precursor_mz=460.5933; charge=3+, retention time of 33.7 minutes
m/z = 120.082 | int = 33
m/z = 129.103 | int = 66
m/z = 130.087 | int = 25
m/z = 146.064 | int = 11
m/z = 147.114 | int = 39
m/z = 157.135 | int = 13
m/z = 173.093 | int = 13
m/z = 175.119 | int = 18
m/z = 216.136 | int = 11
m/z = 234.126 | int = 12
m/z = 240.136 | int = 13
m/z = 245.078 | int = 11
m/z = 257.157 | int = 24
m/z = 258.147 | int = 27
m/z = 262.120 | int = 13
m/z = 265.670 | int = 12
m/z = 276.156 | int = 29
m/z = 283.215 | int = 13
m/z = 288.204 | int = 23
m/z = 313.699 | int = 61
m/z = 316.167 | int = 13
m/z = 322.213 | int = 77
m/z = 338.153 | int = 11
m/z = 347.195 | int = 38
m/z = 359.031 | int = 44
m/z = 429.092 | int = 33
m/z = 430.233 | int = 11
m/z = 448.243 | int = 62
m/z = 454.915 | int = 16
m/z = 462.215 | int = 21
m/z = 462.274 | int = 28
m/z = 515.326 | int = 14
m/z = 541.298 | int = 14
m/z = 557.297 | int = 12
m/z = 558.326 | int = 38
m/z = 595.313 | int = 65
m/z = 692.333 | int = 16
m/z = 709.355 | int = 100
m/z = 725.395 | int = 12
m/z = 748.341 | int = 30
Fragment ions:
| m/z | ion |
|---|---|
| 147.11 | y1 +K |
| 276.16 | y2 +E |
| 347.20 | y3 +A |
| 448.24 | y4 +T |
| 595.31 | y5 +F |
| 709.36 | y6 +N |
| 216.14 | b2 +KS |
| 558.33 | b5 +KDV |
| 129.10 | y1-18 |
| 130.09 | y1-17 |
| 258.15 | y2-18 |
| 430.23 | y4-18 |
| 692.33 | y6-17 |
| 541.30 | b5-17 |
| 454.92 | parent-17(3+) |
| 173.09 | int(TA) |
| 234.13 | int(NF-28) |
| 262.12 | int(NF) |
| 120.08 | immonium F |
Peptide call: KSKDVINFTAEK
Certainty: near certain, 99%
Lower-ranked matches: nothing close
Precursor mass error: +9.0 ppm; Share of listed intensity explained: 56%; Bond coverage: 8 of 11; Taxon: Homo sapiens; Residues whose order the peaks leave open: K1-S2, K3-V5

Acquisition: The sample comes from Homo sapiens. The data were collected using HCD fragmentation.